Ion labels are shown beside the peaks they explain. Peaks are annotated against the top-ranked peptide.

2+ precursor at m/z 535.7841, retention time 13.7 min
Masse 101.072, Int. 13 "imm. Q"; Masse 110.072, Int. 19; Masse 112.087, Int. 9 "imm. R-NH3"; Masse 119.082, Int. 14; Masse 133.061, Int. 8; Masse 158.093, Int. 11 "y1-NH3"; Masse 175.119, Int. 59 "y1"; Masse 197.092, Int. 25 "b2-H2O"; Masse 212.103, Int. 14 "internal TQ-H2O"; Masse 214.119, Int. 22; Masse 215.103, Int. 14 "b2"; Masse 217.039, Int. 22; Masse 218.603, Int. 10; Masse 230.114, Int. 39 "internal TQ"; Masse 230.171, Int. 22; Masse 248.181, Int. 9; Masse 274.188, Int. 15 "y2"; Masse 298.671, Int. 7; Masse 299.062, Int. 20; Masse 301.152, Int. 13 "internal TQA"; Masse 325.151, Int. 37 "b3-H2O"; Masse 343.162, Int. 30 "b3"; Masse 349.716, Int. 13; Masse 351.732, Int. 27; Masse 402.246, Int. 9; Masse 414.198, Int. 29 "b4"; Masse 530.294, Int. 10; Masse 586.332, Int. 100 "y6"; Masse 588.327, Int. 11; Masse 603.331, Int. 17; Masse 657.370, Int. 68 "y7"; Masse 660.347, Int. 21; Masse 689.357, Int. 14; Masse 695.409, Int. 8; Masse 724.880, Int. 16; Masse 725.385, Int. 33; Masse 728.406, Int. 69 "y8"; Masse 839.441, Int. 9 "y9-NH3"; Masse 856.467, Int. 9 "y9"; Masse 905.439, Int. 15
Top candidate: (+42.01)-ATQAAPASGVR [0.98]
Chemical formula: C44H75N15O16 | Calculated mass: 1069.5516 Da | Mass error: +1.9 ppm | Cleavages seen: 6 of 10 | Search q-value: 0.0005 | From protein: Protein YIPF3 (Yipf3, Q6TUD4) | Protein's organism: Rattus norvegicus | Neutral mass: 1069.554 Da | Residues whose order the peaks leave open: A1-T2, P6-G9

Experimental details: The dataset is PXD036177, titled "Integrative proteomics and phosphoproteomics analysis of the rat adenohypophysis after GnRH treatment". The sample analysed here came from Rattus norvegicus. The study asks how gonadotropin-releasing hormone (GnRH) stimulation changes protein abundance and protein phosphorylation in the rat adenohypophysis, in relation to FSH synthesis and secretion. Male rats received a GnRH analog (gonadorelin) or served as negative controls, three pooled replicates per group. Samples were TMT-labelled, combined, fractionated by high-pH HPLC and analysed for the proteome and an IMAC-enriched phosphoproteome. Experimental condition: material: adenohypophysis; multiplexed conditions: negative control and GnRH (gonadorelin) treated. Digest: trypsin. MS/MS on Q Exactive HF, fragmentation by HCD.